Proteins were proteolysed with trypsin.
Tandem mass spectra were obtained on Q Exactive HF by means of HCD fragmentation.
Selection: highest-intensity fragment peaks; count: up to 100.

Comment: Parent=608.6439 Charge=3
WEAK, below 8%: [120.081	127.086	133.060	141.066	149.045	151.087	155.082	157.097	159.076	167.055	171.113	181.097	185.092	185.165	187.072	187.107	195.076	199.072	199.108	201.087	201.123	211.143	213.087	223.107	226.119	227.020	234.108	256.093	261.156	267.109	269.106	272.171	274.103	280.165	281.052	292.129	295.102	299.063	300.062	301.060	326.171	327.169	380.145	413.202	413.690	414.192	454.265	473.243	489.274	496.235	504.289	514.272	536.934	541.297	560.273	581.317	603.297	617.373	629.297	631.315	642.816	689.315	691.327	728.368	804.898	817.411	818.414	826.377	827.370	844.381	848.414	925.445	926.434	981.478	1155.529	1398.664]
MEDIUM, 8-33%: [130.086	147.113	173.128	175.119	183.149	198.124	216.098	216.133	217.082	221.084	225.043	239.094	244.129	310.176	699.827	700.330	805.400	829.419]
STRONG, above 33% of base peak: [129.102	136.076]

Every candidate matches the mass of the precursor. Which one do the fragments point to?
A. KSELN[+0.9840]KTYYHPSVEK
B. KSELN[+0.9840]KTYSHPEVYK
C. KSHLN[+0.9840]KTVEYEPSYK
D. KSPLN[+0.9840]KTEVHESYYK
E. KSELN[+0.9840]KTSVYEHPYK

D fits best. The counts of b and y ions that match are 4 for A, 5 for B, 6 for C, 16 for D and 5 for E.

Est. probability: 99%
Interpreted peaks:
y1: 147.113
y2: 310.176
y3: 473.243
y4: 560.273
y5: 689.315
y6: 826.377
y6^2: 413.690
y7: 925.445
y9: 1155.529
y11: 1398.664
y11^2: 699.827
y13^2: 804.898
y13^3: 536.934
y14^2: 848.414
b2: 216.133
b3^2: 157.097
b5: 541.297
y1-H2O: 129.102
y1-NH3: 130.086
b2-H2O: 198.124
b2-NH3: 199.108
internal PLN[+0.9840]: 326.171
internal ESY: 380.145
internal SPLN[+0.9840]: 413.202
internal PLN[+0.9840]K: 454.265
Y immonium: 136.076
y11^2+i: 700.330
y13^2+i: 805.400